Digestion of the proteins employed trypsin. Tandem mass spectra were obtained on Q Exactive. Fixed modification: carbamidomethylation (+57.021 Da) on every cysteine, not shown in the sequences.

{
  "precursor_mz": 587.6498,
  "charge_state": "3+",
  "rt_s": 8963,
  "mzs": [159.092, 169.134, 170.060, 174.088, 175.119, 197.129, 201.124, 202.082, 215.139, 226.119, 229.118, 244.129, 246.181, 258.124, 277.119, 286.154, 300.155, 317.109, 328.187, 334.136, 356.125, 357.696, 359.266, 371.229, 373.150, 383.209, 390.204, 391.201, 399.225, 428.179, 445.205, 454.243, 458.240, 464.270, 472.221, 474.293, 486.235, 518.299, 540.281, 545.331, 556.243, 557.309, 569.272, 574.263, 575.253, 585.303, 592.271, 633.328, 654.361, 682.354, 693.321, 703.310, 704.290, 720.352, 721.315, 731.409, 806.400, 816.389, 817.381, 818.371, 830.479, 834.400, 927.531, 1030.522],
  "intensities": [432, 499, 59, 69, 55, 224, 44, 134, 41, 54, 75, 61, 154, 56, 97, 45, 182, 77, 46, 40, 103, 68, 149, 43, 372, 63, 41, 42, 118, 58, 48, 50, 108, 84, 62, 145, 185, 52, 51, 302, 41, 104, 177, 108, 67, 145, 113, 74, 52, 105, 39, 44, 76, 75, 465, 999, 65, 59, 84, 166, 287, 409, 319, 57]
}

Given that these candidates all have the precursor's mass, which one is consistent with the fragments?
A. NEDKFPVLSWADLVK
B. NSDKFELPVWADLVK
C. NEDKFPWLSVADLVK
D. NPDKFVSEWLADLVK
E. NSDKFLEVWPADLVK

B.

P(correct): 0.90
Fragment matches:
| m/z | ion |
|---|---|
| 159.092 | W immonium |
| 169.134 | internal-PV-CO |
| 174.088 | a2+ |
| 197.129 | internal-PV |
| 201.124 | internal-DL-CO |
| 202.082 | b2+ |
| 229.118 | internal-DL |
| 244.129 | internal-DK |
| 246.181 | y2+ |
| 258.124 | internal-WA |
| 277.119 | internal-FE |
| 286.154 | internal-VW |
| 300.155 | internal-ADL |
| 317.109 | b3+ |
| 328.187 | internal-DLV |
| 357.696 | y6-NH3++ |
| 359.266 | y3+ |
| 373.150 | internal-WAD |
| 383.209 | internal-PVW |
| 390.204 | internal-FEL |
| 391.201 | internal-DKF |
| 399.225 | internal-ADLV |
| 428.179 | b4-NH3+ |
| 445.205 | b4+ |
| 454.243 | internal-PVWA |
| 464.270 | y8++ |
| 472.221 | internal-VWAD |
| 474.293 | y4+ |
| 486.235 | internal-WADL |
| 518.299 | internal-KFEL |
| 545.331 | y5+ |
| 569.272 | internal-PVWAD |
| 574.263 | b5-H2O+ |
| 575.253 | b5-NH3+ |
| 592.271 | b5+ |
| 682.354 | internal-PVWADL |
| 693.321 | b12-NH3++ |
| 703.310 | b6-H2O+ |
| 704.290 | b6-NH3+ |
| 721.315 | b6+ |
| 731.409 | y6+ |
| 806.400 | a7+ |
| 816.389 | b7-H2O+ |
| 817.381 | b7-NH3+ |
| 830.479 | y7+ |
| 834.400 | b7+ |
| 927.531 | y8+ |
| 1030.522 | b9+ |